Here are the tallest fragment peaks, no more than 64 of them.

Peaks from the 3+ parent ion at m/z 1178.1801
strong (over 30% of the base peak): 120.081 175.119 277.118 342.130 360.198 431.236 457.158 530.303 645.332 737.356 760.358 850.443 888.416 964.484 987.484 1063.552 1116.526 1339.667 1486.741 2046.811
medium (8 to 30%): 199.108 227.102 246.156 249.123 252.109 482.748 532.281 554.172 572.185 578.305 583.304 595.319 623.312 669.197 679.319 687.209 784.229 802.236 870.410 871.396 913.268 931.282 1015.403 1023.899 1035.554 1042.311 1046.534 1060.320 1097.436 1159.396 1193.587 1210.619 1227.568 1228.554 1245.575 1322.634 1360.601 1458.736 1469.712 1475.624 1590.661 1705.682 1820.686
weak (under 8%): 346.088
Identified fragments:
ion	m/z
y1 +R	175.119
y2 +A	246.156
y3 +N	360.198
y4 +A	431.236
y5 +V	530.303
y6 +D	645.332
y7 +D	760.358
y8 +Q	888.416
y9 +V	987.484
y10 +E	1116.526
y11 +E	1245.575
y12 +D	1360.601
y13 +D	1475.624
y14 +D	1590.661
y15 +D	1705.682
y16 +D	1820.686
y18 +PE	2046.811
y18++	1023.899
y19++ +F	1097.436
b6	623.312
b7 +N	737.356
b8 +I	850.443
b9 +N	964.484
b9++	482.748
b10 +V	1063.552
b10++	532.281
b11 +F	1210.619
b12 +E	1339.667
b13 +F	1486.741
y8-H2O	870.410
y8-NH3	871.396
y11-H2O	1227.568
y11-NH3	1228.554
y18-NH3++	1015.403
b10-NH3	1046.534
b11-NH3	1193.587
b12-NH3	1322.634
b13-NH3	1469.712
a6	595.319
a10	1035.554
a13	1458.736
internal-PE-CO	199.108
internal-PE	227.102
internal-FE-CO	249.123
internal-HN	252.109
internal-FE	277.118
internal-PED	342.130
internal-DDD	346.088
internal-PEDD	457.158
internal-PEDDD	572.185
internal-PEDDDD	687.209
immonium F	120.081
Suggested sequence: ATLAEHNINVFEFPEDDDDDEEVQDDVANAR [0.99]
Chemical formula: C148H218N40O61
Precursor error: -0.0 ppm
Intensity explained: 92%
Source protein: Septin-type G domain-containing protein (PTSG_07215, F2UEE2)
Location: 189-219
Order taken from the database: A1-H6, P14-E15

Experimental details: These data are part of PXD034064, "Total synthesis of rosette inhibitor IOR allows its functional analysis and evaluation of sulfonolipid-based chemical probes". The digest was prepared with trypsin.